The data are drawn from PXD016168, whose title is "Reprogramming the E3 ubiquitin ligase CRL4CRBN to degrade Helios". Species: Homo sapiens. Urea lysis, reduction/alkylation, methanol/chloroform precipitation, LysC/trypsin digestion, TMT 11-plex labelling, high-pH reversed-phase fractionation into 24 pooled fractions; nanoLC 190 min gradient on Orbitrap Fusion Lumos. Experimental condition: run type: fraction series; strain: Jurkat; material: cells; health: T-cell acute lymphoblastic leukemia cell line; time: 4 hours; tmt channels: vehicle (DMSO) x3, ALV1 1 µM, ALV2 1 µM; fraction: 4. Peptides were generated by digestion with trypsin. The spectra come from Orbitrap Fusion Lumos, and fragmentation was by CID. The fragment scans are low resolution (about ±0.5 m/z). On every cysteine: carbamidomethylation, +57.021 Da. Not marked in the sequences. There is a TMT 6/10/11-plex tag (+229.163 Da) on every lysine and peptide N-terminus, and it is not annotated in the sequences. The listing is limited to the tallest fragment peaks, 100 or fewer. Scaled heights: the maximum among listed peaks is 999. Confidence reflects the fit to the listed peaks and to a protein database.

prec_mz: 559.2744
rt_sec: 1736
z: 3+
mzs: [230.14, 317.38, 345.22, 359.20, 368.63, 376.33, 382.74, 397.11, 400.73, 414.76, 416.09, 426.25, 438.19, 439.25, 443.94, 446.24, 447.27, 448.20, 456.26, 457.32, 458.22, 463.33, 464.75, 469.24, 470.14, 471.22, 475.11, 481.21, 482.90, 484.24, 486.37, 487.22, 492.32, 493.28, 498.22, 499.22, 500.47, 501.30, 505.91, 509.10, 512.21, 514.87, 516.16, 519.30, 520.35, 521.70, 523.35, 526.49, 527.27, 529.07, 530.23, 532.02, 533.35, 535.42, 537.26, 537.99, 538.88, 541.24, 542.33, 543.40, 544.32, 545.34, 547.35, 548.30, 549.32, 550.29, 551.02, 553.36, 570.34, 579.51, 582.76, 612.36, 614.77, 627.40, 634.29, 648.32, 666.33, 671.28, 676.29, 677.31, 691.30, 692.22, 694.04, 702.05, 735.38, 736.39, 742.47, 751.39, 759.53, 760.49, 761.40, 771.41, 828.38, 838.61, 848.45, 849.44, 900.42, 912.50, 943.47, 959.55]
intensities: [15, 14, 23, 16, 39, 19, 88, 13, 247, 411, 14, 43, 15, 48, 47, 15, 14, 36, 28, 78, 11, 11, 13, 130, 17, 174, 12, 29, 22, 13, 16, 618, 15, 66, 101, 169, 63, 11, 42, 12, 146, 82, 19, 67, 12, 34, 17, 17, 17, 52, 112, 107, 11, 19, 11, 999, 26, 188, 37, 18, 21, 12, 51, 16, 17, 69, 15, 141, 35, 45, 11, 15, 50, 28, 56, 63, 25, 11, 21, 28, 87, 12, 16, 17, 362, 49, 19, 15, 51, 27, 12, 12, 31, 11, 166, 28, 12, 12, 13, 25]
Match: DM(ox)AAGHLSEAWSR (very high)
Formula: C68[13C]4H111N20[15N]O23S; Monoisotopic mass: 1674.7987 Da; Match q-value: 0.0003; Taxon: Homo sapiens
Peak annotations: y3 = 448.20 | y4 = 519.30 | y5 = 648.32 | y6 = 735.38 | y7 = 848.45 | y8++ = 493.28 | y9++ = 521.70 | y12++ = 666.33 | b1 = 345.22 | b4 = 634.29 | b5 = 691.30 | b6 = 828.38 | b6++ = 414.76 | b7++ = 471.22 | b8++ = 514.87 | b10++ = 614.77 | precursor-H2O+++ = 553.36 | y4 isotope = 520.35 | b5 isotope = 692.22 | y6 isotope = 736.39 | y7 isotope = 849.44